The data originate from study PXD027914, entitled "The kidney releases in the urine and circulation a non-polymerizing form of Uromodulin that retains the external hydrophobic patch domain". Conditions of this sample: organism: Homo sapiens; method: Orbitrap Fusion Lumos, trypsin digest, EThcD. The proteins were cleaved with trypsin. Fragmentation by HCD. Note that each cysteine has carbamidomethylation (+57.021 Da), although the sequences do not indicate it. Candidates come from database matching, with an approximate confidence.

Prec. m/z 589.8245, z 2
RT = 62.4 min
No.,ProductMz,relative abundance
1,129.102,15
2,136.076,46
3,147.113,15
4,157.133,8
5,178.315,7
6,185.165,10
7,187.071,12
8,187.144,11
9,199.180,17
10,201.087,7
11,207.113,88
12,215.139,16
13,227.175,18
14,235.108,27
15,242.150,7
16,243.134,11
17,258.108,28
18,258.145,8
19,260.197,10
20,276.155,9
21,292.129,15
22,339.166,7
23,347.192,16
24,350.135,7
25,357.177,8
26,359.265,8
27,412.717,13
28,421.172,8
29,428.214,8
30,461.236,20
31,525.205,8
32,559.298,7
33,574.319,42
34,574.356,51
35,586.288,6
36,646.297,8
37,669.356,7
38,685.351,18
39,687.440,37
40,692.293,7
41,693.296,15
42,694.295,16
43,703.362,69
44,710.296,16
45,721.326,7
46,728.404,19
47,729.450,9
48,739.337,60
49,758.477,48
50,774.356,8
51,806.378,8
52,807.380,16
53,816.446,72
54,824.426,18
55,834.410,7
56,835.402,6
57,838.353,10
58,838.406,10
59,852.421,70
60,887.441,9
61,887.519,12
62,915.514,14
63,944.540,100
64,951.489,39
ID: AYGEALGSAVLK
Reliability: firm, 99%
Formula: C53H87N13O17; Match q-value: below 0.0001; Neutral mass: 1177.634 Da; Order taken from the database: A1-Y2, G7-A9
Ion assignments: 147.11 y1+, 260.20 y2+, 359.27 y3+, 574.36 y6+, 687.44 y7+, 758.48 y8+, 887.52 y9+, 944.54 y10+, 235.11 b2+, 292.13 b3+, 421.17 b4+, 129.10 y1-H2O+, 207.11 a2+, 242.15 int(ALG), 258.11 int(GEA), 258.15 int(LGS), 350.14 int(YGE), 136.08 Imm-Y